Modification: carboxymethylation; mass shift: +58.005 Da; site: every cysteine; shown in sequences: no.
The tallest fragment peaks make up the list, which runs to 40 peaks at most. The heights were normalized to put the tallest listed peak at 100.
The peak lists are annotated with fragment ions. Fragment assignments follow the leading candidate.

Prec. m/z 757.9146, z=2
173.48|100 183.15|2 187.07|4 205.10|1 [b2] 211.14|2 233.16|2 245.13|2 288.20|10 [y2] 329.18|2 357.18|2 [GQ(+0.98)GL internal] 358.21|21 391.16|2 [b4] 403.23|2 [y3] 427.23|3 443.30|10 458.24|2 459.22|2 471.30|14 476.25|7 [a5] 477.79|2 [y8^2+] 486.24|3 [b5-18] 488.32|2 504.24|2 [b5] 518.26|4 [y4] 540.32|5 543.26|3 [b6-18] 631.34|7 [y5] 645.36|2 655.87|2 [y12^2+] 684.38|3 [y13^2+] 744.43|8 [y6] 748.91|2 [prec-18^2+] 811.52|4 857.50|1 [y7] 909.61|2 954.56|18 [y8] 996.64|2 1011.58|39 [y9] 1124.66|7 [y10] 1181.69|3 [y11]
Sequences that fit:
#1 FGQ(+0.98)GLGPILLDDLR [almost certain]
Formula: C69H111N17O21
Monoisotopic mass: 1513.8140 Da
Precursor error: +0.4 ppm
Share of listed intensity explained: 41%
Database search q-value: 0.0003
Observed mass: 1513.815 Da

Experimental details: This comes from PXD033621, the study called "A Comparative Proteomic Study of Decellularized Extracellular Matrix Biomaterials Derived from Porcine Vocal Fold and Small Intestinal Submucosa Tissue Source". The sample comes from Sus scrofa. Conditions of this sample: material: vocal fold; treatment: decellularized. Protein digestion was performed with trypsin. The mass spectrometer was Orbitrap Fusion.